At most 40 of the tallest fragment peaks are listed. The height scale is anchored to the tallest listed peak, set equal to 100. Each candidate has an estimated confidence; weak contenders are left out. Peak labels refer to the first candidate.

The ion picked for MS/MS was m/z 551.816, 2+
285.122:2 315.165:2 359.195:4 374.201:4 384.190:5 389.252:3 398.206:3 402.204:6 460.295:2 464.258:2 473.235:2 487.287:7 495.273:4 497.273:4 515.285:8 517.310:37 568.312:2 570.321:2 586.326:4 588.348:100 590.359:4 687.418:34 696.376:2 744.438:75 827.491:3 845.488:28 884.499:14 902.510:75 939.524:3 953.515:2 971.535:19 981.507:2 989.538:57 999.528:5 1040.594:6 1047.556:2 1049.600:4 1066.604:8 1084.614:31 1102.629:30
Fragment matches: 389.25 [y3+], 460.30 [y4+], 517.31 [y5+], 588.35 [y6+], 687.42 [y7+], 744.44 [y8+], 845.49 [y9+], 902.51 [y10+], 989.54 [y11+], 495.27 [y11++], 359.20 [b4+], 515.29 [b6+], 586.33 [b7+], 884.50 [y10-H2O+], 971.54 [y11-H2O+], 398.21 [b5-H2O+], 497.27 [b6-H2O+], 568.31 [b7-H2O+], 696.38 [b9-H2O+], 487.29 [a6+], 1102.63 [p+], 315.17 [int. GTGV]
Suggested sequence: LSGTGVAGATIR, 99%
Chemical formula: C46H83N15O16
Monoisotopic mass: 1101.6142 Da
Share of listed intensity explained: 85%
Precursor neutral mass: 1101.617 Da

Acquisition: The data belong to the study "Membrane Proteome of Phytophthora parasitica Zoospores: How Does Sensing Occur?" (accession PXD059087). The biological material was derived from Phytophthora nicotianae. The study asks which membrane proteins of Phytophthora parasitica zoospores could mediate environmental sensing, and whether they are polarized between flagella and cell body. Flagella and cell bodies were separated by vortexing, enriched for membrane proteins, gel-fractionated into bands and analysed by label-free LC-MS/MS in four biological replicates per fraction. Sample conditions: material: zoospore flagella membrane fraction; time: zoospore stage; medium: V8 liquid medium, then 2% water agar for 7 days, zoospores released in water; extract: membrane-enriched (Mem-PER), SDS-PAGE gel band in-gel tryptic digest. The digesting enzyme was trypsin. The mass spectrometer was timsTOF Pro.